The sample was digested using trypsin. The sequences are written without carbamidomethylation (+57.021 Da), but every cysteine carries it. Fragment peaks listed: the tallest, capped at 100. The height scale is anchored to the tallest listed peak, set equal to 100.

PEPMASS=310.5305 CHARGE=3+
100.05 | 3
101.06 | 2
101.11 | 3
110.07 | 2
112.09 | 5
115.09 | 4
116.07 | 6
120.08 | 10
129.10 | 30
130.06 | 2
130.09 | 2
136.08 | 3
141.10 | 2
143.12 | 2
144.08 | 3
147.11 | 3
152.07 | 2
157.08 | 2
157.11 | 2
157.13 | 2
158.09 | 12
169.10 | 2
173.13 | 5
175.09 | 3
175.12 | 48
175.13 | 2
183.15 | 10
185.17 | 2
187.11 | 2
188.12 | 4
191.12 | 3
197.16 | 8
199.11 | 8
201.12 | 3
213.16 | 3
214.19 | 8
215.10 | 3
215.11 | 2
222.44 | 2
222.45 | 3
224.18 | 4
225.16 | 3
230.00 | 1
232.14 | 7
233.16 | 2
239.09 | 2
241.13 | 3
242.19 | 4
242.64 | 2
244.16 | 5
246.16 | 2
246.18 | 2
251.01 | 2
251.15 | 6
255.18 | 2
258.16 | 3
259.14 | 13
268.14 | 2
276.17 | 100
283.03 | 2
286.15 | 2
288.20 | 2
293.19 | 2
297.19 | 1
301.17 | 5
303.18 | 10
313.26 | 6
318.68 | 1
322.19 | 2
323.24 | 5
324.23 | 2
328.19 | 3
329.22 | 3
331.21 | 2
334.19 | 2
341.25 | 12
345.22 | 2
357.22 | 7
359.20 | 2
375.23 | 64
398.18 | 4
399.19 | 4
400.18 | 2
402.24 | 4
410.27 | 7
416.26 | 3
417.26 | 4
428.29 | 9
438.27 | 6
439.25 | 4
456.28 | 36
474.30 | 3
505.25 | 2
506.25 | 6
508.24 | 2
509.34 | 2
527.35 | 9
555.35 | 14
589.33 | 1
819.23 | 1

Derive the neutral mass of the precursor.
(m/z − 1.00728) × 3 = 928.570 Da.

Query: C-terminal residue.
Arginine (R)

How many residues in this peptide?
8 amino acid residues.

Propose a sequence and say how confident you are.
KIVDVVTR (secure, 99%)

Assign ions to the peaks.
101.11 is a1, 112.09 is R-NH3 immonium, 157.11 is y1-H2O, 158.09 is y1-NH3, 173.13 is int(VT-CO), 175.12 is y1, 185.17 is int(IV-CO), 187.11 is int(VD-CO), 188.12 is y3++, 201.12 is int(VT), 213.16 is int(IV), 214.19 is a2, 215.10 is int(VD), 224.18 is b2-H2O, 225.16 is b2-NH3, 242.19 is b2, 258.16 is y2-H2O, 259.14 is y2-NH3, 276.17 is y2, 313.26 is a3, 323.24 is b3-H2O, 324.23 is b3-NH3, 328.19 is int(IVD), 341.25 is b3, 357.22 is y3-H2O, 375.23 is y3, 428.29 is a4, 438.27 is b4-H2O, 439.25 is b4-NH3, 456.28 is b4, 474.30 is y4, 527.35 is a5, 555.35 is b5, 589.33 is y5

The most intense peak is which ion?
The ion y2 gives the peak at m/z 276.17; it corresponds to the last 2 residues (TR), charge 1+.

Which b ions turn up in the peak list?
b2, b3, b4 and b5.

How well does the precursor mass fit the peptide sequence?
-1.0 ppm, based on a calculated m/z of 310.5308.